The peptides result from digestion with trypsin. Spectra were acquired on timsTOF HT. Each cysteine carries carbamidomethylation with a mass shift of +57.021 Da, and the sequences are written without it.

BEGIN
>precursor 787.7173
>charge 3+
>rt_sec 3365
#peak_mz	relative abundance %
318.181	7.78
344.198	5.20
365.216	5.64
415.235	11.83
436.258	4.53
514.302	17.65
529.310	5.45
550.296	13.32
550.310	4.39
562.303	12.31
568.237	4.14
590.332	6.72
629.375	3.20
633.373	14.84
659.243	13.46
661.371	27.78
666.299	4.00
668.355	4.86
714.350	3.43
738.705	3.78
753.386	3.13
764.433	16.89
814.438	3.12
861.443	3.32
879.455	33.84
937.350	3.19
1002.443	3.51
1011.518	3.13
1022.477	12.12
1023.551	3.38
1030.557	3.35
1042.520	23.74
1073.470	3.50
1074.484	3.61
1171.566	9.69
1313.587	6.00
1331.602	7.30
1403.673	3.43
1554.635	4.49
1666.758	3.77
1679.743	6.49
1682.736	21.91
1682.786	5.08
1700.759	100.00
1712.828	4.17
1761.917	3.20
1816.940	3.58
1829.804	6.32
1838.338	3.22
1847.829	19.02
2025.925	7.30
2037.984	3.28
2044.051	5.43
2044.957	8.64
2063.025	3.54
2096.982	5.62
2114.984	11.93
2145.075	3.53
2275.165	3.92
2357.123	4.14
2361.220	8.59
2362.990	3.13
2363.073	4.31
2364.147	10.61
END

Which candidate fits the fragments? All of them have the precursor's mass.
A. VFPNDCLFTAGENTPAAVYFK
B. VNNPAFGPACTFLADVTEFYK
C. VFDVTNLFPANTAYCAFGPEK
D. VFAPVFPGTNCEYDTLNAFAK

Answer: D
Matched b and y ions per candidate: 2 for A, 0 for B, 1 for C and 17 for D.

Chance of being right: 0.99
Annotation:
b3: 318.181
internal PVF: 344.198
y3: 365.216
b4: 415.235
y4: 436.258
b5: 514.302
y5: 550.296
a6: 633.373
internal PGTNCE: 659.243
b6: 661.371
y11^2: 666.299
y7: 764.433
y8-H2O: 861.443
y8: 879.455
y18^2: 1022.477
y9: 1042.520
y10: 1171.566
y11-H2O: 1313.587
y11: 1331.602
y15-H2O: 1682.736
y15: 1700.759
y16-H2O: 1829.804
y16: 1847.829
y18-H2O: 2025.925
y19-H2O: 2096.982
y19: 2114.984